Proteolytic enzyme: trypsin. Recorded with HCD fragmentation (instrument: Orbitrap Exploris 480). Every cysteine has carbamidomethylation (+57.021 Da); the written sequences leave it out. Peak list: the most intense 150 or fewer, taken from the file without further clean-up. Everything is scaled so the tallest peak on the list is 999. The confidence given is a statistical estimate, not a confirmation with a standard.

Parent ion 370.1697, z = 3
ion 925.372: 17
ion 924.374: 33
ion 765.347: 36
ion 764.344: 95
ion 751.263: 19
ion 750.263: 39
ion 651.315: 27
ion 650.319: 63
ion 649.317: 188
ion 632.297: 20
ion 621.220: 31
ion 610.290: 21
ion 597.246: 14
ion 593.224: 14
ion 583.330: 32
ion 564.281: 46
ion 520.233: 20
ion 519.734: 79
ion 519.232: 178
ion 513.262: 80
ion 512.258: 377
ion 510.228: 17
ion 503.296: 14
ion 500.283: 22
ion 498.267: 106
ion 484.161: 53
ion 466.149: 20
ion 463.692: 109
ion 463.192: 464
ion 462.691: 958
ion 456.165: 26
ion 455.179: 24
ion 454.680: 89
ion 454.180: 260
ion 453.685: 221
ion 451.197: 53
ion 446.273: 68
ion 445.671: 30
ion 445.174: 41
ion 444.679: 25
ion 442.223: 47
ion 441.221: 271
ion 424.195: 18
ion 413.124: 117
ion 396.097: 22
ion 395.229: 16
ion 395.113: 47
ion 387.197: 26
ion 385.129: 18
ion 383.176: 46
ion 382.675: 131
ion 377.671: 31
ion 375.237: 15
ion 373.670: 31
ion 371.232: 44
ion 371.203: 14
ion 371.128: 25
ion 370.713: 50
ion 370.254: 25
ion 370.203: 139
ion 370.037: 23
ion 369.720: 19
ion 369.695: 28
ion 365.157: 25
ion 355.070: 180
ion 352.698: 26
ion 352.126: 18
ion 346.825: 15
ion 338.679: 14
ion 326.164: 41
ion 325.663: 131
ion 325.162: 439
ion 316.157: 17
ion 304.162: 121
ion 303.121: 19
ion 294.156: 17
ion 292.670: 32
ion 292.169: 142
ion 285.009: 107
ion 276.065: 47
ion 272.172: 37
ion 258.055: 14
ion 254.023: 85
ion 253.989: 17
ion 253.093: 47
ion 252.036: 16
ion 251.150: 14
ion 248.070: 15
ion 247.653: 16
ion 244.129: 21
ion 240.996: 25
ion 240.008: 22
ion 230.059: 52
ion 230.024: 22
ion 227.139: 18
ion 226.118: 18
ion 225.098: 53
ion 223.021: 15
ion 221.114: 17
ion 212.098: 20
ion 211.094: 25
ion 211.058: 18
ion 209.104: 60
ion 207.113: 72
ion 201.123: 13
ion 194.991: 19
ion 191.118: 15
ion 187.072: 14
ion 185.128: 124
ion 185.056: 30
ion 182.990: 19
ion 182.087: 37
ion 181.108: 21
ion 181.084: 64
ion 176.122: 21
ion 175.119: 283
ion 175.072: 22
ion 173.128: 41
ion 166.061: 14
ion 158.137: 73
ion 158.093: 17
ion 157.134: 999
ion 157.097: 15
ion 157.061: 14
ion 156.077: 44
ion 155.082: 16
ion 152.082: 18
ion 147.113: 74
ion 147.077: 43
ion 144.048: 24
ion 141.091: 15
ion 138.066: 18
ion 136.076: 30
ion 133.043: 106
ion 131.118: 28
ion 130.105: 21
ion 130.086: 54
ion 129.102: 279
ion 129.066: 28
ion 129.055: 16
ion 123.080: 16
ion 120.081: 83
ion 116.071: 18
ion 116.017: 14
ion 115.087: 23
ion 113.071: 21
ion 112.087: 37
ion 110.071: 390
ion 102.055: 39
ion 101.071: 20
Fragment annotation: 175.119 y1, 304.162 y2, 441.221 y3, 221.114 y3(2+), 512.258 y4, 649.317 y5, 325.162 y5(2+), 764.344 y6, 382.675 y6(2+), 924.374 y7, 462.691 y7(2+), 519.232 y8(2+), 185.128 b2, 597.246 b5, 158.093 y1-NH3, 424.195 y3-NH3, 316.157 y5-H2O(2+), 373.670 y6-H2O(2+), 453.685 y7-H2O(2+), 454.180 y7-NH3(2+), 510.228 y8-H2O(2+), 157.134 a2, 181.108 int(HA-CO), 209.104 int(HA), 225.098 int(DH-CO), 248.070 int(CD-CO), 253.093 int(DH), 276.065 int(CD), 413.124 int(CDH), 484.161 int(CDHA), 102.055 immonium E, 110.071 immonium H, 112.087 immonium R-NH3, 133.043 immonium C(cam), 158.137 a2 iso1, 176.122 y1 iso1, 325.663 y5(2+) iso1, 326.164 y5(2+) iso2, 383.176 y6(2+) iso1, 442.223 y3 iso1, 454.680 y7-NH3(2+) iso1, 455.179 y7-NH3(2+) iso2, 463.192 y7(2+) iso1, 463.692 y7(2+) iso2, 513.262 y4 iso1, 519.734 y8(2+) iso1, 520.233 y8(2+) iso2, 650.319 y5 iso1, 765.347 y6 iso1, 925.372 y7 iso1
First choice: AICDHAHER
Probability: 99%
Formula: C44H69N17O15S
Calculated mass: 1107.4880 Da
Precursor error: -0.6 ppm
Cleavages seen: 8 of 8
Observed mass: 1107.487 Da
Order not shown by the fragments: none